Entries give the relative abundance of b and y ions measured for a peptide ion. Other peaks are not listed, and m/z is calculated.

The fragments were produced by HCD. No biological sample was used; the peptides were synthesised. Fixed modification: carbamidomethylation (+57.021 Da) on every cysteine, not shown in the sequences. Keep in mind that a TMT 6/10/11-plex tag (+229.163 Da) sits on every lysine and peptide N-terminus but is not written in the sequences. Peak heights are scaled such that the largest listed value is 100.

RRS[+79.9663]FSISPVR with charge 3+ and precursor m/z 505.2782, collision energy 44
[175.119,100] [y1]
[186.124,2] [y3++]
[193.639,4] [b1++]
[271.690,16] [b2++]
[274.187,3] [y2]
[371.240,25] [y3]
[386.271,11] [b1]
[458.272,38] [y4]
[472.239,2] [b5++]
[542.372,3] [b2]
[571.356,16] [y5]
[658.388,16] [y6]
[805.457,15] [y7]

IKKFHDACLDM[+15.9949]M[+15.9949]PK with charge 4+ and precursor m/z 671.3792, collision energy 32
[237.168,9] [y2++]
[310.686,3] [y3++]
[376.276,10] [y1]
[384.203,2] [y4++]
[447.971,2] [b5+++]
[473.328,64] [y2]
[486.313,19] [b6+++]
[509.992,5] [b7+++]
[563.336,13] [b8+++]
[601.030,7] [b9+++]
[602.923,2] [b4++]
[620.364,5] [y3]
[639.373,100] [b10+++]
[688.384,28] [b11+++]
[728.966,11] [b6++]
[737.396,7] [b12+++]
[764.484,3] [b7++]
[767.399,2] [y4]
[844.500,7] [b8++]
[882.426,2] [y5]
[901.042,4] [b9++]
[958.555,18] [b10++]
[1032.073,5] [b11++]
[1105.591,1] [b12++]

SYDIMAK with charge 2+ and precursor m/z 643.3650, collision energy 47
[317.202,33] [b1]
[376.276,23] [y1]
[447.313,16] [y2]
[480.266,10] [b2]
[578.353,12] [y3]
[595.292,100] [b3]
[691.437,5] [y4]
[708.377,13] [b4]
[806.464,2] [y5]
[839.417,5] [b5]

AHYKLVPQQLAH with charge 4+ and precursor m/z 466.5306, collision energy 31
[156.077,14] [y1]
[219.637,6] [b2++]
[227.114,5] [y2]
[301.168,8] [b3++]
[301.207,2] [b1]
[320.201,100] [b4+++]
[340.198,4] [y3]
[347.188,18] [y6++]
[357.895,73] [b5+++]
[390.918,7] [b6+++]
[438.266,12] [b2]
[468.257,3] [y4]
[479.797,22] [b4++]
[536.339,16] [b5++]
[585.874,13] [b6++]
[596.315,1] [y5]
[693.368,13] [y6]

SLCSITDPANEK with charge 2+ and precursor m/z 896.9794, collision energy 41
[317.202,42] [b1]
[376.276,43] [y1]
[430.286,20] [b2]
[505.318,15] [y2]
[590.317,28] [b3]
[602.325,3] [y9++]
[619.361,15] [y3]
[677.349,32] [b4]
[690.398,6] [y4]
[787.451,100] [y5]
[790.433,16] [b5]
[891.481,11] [b6]
[902.478,8] [y6]
[1003.526,10] [y7]
[1006.508,58] [b7]
[1174.598,3] [b9]

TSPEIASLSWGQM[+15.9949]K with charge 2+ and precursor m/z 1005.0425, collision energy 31
[331.218,56] [b1]
[376.276,44] [y1]
[418.250,100] [b2]
[523.311,22] [y2]
[644.345,67] [b4]
[708.391,33] [y4]
[757.429,44] [b5]
[796.421,11] [y12++]
[828.466,56] [b6]
[894.471,22] [y5]
[915.498,33] [b7]
[981.503,44] [y6]
[1028.583,33] [b8]
[1094.587,11] [y7]
[1115.615,33] [b9]
[1181.619,22] [y8]
[1252.656,33] [y9]
[1301.694,22] [b10]
[1365.740,22] [y10]
[1591.835,44] [y12]
[1678.867,22] [y13]

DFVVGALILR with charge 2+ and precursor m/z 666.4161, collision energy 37
[175.119,81] [y1]
[288.203,9] [y2]
[345.197,60] [b1]
[401.287,5] [y3]
[492.266,38] [b2]
[514.371,4] [y4]
[585.408,5] [y5]
[591.334,47] [b3]
[642.430,28] [y6]
[690.402,29] [b4]
[741.498,38] [y7]
[747.424,42] [b5]
[818.461,100] [b6]
[840.567,27] [y8]
[931.545,87] [b7]
[987.635,70] [y9]
[1044.629,28] [b8]
[1157.713,12] [b9]

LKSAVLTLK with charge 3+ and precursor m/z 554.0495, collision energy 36
[245.184,1] [y2++]
[295.707,1] [y3++]
[343.254,10] [b1]
[350.760,13] [b2++]
[376.276,46] [y1]
[394.276,22] [b3++]
[429.794,93] [b4++]
[479.328,100] [b5++]
[489.360,36] [y2]
[535.871,68] [b6++]
[586.394,46] [b7++]
[590.407,69] [y3]
[642.936,13] [b8++]
[659.447,25] [y8++]
[700.512,2] [b2]
[703.492,62] [y4]
[787.544,3] [b3]
[802.560,27] [y5]
[858.581,9] [b4]
[873.597,7] [y6]
[957.650,14] [b5]
[960.629,13] [y7]
[1070.734,10] [b6]
[1171.781,6] [b7]
[1284.865,3] [b8]